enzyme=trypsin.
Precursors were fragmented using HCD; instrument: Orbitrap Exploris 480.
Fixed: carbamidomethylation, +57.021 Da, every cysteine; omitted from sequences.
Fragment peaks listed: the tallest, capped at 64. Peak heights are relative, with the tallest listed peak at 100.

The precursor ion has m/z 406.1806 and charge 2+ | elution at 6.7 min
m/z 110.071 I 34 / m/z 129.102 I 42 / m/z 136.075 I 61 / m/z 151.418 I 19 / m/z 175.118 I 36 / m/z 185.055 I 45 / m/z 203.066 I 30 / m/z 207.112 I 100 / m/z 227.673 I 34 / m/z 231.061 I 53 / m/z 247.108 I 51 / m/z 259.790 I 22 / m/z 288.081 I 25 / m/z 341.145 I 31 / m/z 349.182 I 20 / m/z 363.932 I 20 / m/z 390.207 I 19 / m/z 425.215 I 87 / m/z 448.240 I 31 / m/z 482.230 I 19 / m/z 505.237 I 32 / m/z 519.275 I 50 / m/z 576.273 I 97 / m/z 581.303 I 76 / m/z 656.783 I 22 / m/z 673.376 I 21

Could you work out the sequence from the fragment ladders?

A neutral mass of 810.347 Da follows from the precursor at m/z 406.1806 with charge 2+.

Starting from water plus a proton (19.018), the y series reads from the C-terminus:
y1 175.118: +156.100 = R
y3 425.215: +250.097 = maybe S + Y; order not shown
y 581.303: +156.088 = maybe R, or G + V; order not shown
Beyond the last y ion, up to the whole peptide (MH+): 230.05 = a mass that would fit D + D

b ions: N-terminus first, starting mass one proton (1.007):
b2 231.061: +230.054 = a mass that would fit D + D
b3 288.081: +57.020 = G

Joining the ladders at b 288.081 and y 425.215: 99.07 = V

Result: <gap 230.054>GV<gap 250.097>R, incomplete where a mass is shown.

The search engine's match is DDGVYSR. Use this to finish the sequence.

Gap 230.054 -> DD (230.054)
Gap 250.097 -> YS (250.095)
The whole peptide comes to 810.351 Da, against 810.347 measured.

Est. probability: 0.85
Annotated peaks: 175.118 -> y1 | 425.215 -> y3 | 581.303 -> y5 | 231.061 -> b2 | 288.081 -> b3 | 203.066 -> a2 | 136.075 -> imm. Y